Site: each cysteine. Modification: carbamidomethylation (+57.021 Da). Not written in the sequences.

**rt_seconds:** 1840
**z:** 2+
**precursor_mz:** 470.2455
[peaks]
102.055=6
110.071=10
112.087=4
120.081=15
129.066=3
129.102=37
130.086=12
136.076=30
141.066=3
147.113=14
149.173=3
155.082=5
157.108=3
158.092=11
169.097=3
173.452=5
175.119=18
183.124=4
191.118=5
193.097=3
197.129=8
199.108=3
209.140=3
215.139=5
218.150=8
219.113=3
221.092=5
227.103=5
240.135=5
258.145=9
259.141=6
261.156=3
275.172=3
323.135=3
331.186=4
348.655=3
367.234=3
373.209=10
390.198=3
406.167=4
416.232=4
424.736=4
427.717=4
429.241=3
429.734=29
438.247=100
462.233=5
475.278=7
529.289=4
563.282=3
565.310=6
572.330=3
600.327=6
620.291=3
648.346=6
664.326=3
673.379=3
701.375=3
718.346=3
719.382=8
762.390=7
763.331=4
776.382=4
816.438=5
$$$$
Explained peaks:
y1 +R	175.119
y5	565.310
b6	664.326
y1-H2O	157.108
y1-NH3	158.092
y2-NH3	259.141
y6-CH4SO	648.346
y7-CH4SO	719.382
b5-CH4SO	529.289
b6-CH4SO	600.327
b7-CH4SO	701.375
p-CH4SO++	438.247
imm. R-NH3	112.087
imm. F	120.081
Best match: RAM(+15.99)AFATR (strong)
Elemental formula: C39H66N14O11S
Intensity explained: 37%
From protein: Large ribosomal subunit protein bL20 (rplT, Q8RGH2)
Protein positions: 40-47
Species: Fusobacterium nucleatum
Precursor neutral mass: 938.476 Da
Residues the ladder does not order: R1-M3, A4-A6

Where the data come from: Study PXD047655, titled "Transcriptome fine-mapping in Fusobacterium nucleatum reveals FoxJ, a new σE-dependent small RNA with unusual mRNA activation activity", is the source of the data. Sample species: Fusobacterium nucleatum subsp. nucleatum ATCC 23726. The sample: strain: ATCC 23726; material: cells; genome: NZ_CP028109.1. Enzyme used for proteolysis: trypsin. Instrument: Orbitrap Fusion; fragmentation: HCD.